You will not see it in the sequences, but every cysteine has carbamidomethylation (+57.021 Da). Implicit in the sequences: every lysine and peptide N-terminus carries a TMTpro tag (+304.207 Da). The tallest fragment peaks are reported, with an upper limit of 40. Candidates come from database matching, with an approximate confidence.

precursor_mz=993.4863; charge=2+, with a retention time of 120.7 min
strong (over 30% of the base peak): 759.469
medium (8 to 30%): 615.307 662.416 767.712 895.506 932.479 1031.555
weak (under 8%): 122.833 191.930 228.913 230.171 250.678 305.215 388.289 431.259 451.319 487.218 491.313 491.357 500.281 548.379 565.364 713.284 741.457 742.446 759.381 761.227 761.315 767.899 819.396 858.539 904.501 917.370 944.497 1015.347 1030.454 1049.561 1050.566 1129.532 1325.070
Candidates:
1) GS[+79.9663]S[+79.9663]DGFIVPPNK	almost certain
Mods: phosphorylation on S2 and phosphorylation on S3
Theoretical neutral mass: 1984.9558 Da
Mass error: +1.2 ppm
Intensity explained: 57%
Backbone bonds with an ion: 6 of 11
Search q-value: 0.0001
Stretches of unproven order: G1-F6
Assigned peaks: y1+ at 451.319; y2+ at 565.364; y3+ at 662.416; y4+ at 759.469; y5+ at 858.539; b6+ at 1015.347; y4-H2O+ at 741.457; y4-NH3+ at 742.446; b2-H3PO4+ at 431.259; b4-H3PO4+ at 713.284; b6-H3PO4+ at 917.370; b7-H3PO4+ at 1030.454; b8-H3PO4+ at 1129.532; prec-H3PO4++ at 944.497; cleaved tag at 305.215

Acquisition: Origin (species): Mus musculus. Proteins were cut into peptides with trypsin. Instrument: Orbitrap Fusion (fragmentation by HCD).